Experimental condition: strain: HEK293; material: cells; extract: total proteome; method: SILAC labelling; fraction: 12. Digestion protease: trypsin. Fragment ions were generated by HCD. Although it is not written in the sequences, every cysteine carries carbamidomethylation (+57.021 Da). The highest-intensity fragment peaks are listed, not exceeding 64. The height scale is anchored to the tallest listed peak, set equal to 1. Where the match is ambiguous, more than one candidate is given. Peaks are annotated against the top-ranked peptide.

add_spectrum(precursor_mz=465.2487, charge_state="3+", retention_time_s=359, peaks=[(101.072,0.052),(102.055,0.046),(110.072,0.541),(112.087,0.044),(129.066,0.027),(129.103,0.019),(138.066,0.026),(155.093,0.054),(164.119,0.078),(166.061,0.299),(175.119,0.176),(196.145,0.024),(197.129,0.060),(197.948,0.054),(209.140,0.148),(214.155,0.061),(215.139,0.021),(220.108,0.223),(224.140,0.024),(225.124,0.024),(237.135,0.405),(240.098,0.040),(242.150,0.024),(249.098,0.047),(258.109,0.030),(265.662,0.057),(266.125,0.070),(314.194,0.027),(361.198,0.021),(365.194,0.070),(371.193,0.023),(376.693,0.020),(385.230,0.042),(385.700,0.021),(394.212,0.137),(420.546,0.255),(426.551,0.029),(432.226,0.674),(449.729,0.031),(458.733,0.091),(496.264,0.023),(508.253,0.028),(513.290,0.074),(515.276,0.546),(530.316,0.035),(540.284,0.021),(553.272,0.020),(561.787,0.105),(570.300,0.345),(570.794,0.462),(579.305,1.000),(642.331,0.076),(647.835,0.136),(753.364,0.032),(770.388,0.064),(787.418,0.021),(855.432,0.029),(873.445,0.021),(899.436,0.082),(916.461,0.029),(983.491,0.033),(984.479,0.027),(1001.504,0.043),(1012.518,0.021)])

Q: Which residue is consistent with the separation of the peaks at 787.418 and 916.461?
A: Delta = 129.043; match: glutamate (E) (residue mass 129.043).

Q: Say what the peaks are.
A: 175.12 y1 +R; 530.32 y4 +QAR; 265.66 y4++; 787.42 y6 +QE; 394.21 y6++; 916.46 y7 +E; 458.73 y7++; 515.28 y8++ +L; 579.31 y9++ +Q; 647.84 y10++ +H; 432.23 y10+++; 237.14 b2 +VH; 365.19 b3 +Q; 314.19 y2-NH3; 385.23 y3-NH3; 513.29 y4-NH3; 642.33 y5-NH3; 770.39 y6-NH3; 385.70 y6-NH3++; 899.44 y7-NH3; 449.73 y7-H2O++; 1012.52 y8-NH3; 570.30 y9-H2O++; 570.79 y9-NH3++; 209.14 a2; 214.16 internal QL-CO; 240.10 internal EQ-H2O; 242.15 internal QL; 258.11 internal EQ; 266.13 internal HQ; 371.19 internal QLE; 508.25 internal HQLE; 101.07 imm(Q); 102.06 imm(E); 110.07 imm(H); 112.09 imm(R-NH3)

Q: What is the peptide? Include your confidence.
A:
#1 VHQLEQEQARR	firm, 99%